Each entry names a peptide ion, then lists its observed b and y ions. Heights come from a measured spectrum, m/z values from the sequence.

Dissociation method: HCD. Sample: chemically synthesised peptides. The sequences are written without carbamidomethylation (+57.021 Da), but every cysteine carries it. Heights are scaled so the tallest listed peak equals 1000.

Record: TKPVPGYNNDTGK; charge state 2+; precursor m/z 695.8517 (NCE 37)
```
	147.113=20 [y1]
	204.134=49 [y2]
	230.150=135 [b2]
	305.182=96 [y3]
	327.203=15 [b3]
	420.209=24 [y4]
	426.271=9 [b4]
	483.220=376 [y9^2]
	532.754=11 [y10^2]
	534.252=68 [y5]
	645.328=12 [y12^2]
	648.295=85 [y6]
	811.358=77 [y7]
	868.380=139 [y8]
	965.432=1000 [y9]
	1064.501=33 [y10]
	1161.553=148 [y11]
```

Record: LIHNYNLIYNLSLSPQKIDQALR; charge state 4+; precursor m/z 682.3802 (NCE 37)
```
	175.119=200 [y1]
	227.175=35 [b2]
	288.203=38 [y2]
	359.240=78 [y3]
	364.234=213 [b3]
	378.195=159 [b6^2]
	422.256=54 [y7^2]
	434.737=83 [b7^2]
	478.277=211 [b4]
	486.285=42 [y8^2]
	487.299=637 [y4]
	491.279=48 [b8^2]
	534.812=782 [y9^2]
	572.811=15 [b9^2]
	578.328=476 [y10^2]
	602.326=393 [y5]
	634.870=86 [y11^2]
	641.341=193 [b5]
	678.386=539 [y12^2]
	686.375=28 [b11^2]
	715.410=453 [y6]
	734.928=261 [y13^2]
	755.383=855 [b6]
	791.949=188 [y14^2]
	843.505=393 [y7]
	868.468=1000 [b7]
	873.481=233 [y15^2]
	930.023=33 [y16^2]
	971.563=115 [y8]
	981.552=283 [b8]
	1068.616=839 [y9]
	1144.615=53 [b9]
	1155.648=378 [y10]
	1258.658=41 [b10]
	1268.732=128 [y11]
	1355.764=112 [y12]
```

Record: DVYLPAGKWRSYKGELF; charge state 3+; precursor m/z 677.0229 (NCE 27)
```
	166.086=61 [y1]
	215.103=140 [b2]
	279.170=17 [y2]
	378.166=308 [b3]
	491.250=43 [b4]
	588.303=5 [b5]
	593.306=11 [y9^2]
	659.340=12 [b6]
	685.864=17 [y11^2]
	721.383=34 [y12^2]
	769.909=1000 [y13^2]
	811.428=10 [b14^2]
	826.451=195 [y14^2]
	875.949=11 [b15^2]
	907.983=302 [y15^2]
	932.491=12 [b16^2]
```

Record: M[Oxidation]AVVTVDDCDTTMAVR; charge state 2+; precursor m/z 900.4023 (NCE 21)
```
	175.119=327 [y1]
	219.080=291 [b2]
	274.187=48 [y2]
	318.148=1000 [b3]
	345.224=234 [y3]
	417.217=667 [b4]
	518.264=310 [b5]
	617.333=252 [b6]
	741.832=56 [y13^2]
	791.366=91 [y14^2]
	953.418=168 [y8]
	1183.472=718 [y10]
	1282.540=313 [y11]
	1383.588=717 [y12]
	1482.656=468 [y13]
```

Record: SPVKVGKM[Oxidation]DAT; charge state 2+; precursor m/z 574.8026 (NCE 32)
```
	185.092=690 [b2]
	191.103=247 [y2]
	284.160=768 [b3]
	412.255=275 [b4]
	433.226=204 [y8^2]
	479.755=286 [b9^2]
	511.324=379 [b5]
	515.273=1000 [b10^2]
	531.287=627 [y10^2]
	638.281=707 [y6]
	737.350=808 [y7]
	865.445=916 [y8]
	964.513=305 [y9]
```

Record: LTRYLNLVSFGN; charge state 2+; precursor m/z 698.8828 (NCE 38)
```
	133.061=847 [y1]
	190.082=928 [y2]
	215.139=32 [b2]
	337.151=255 [y3]
	371.240=211 [b3]
	381.219=104 [b6^2]
	424.183=96 [y4]
	437.761=75 [b7^2]
	487.295=29 [b8^2]
	530.811=34 [b9^2]
	534.303=97 [b4]
	647.388=182 [b5]
	761.430=979 [b6]
	874.515=1000 [b7]
	973.583=503 [b8]
	1060.615=426 [b9]
	1207.683=68 [b10]
	1264.705=79 [b11]
```

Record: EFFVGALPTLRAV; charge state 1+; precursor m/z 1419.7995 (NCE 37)
```
	277.118=1000 [b2]
	345.224=156 [y3]
	424.187=577 [b3]
	458.309=166 [y4]
	580.277=211 [b5]
	651.314=259 [b6]
	656.409=349 [y6]
	1231.683=205 [b11]
	1290.757=113 [y12]
```